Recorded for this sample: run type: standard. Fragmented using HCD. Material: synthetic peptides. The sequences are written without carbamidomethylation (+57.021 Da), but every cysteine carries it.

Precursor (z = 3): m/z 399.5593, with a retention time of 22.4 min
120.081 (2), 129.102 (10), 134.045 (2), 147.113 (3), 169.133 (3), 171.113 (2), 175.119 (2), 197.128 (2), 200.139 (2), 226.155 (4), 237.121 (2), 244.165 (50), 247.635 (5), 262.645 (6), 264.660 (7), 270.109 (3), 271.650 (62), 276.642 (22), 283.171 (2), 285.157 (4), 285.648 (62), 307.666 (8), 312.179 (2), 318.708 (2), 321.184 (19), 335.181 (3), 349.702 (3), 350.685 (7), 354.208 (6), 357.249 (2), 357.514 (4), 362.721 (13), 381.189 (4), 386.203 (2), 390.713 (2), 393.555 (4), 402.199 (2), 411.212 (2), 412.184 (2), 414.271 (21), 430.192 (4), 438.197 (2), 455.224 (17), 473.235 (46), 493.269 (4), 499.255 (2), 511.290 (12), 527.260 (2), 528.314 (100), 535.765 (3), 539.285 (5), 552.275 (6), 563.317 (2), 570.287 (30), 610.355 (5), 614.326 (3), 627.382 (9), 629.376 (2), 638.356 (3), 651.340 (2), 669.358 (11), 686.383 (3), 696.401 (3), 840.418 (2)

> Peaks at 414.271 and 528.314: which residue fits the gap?
Difference 114.043, in line with asparagine (N) (residue mass 114.043).

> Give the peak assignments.
- y1-H2O+, 129.102
- y1+, 147.113
- internal PV-CO, 169.133
- internal GL, 171.113
- internal PV, 197.128
- b2+, 200.139
- y2-H2O+, 226.155
- b5++, 237.121
- y2+, 244.165
- y5++, 264.660
- b6-H2O++, 276.642
- internal NGL, 285.157
- b6++, 285.648
- b7++, 335.181
- y7-NH3++, 354.208
- y3+, 357.249
- y7++, 362.721
- b4+, 386.203
- precursor-H2O+++, 393.555
- internal KADS, 402.199
- y4+, 414.271
- b5-H2O+, 455.224
- b5+, 473.235
- y5-NH3+, 511.290
- y5+, 528.314
- b6-H2O+, 552.275
- y11++, 563.317
- b6+, 570.287
- y6-NH3+, 610.355
- y6+, 627.382
- b7-H2O+, 651.340
- b7+, 669.358
- b9+, 840.418

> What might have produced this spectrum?
1. AKADSPVNGLPK (prob. 99%)

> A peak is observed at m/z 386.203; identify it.
That's b4+ at m/z 386.203, in other words the first 4 residues (AKAD), charge 1+.

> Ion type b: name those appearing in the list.
b2, b4, b5, b6, b7 and b9.

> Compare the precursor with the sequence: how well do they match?
Theoretical m/z = 399.5593, thus error = 0.0 ppm.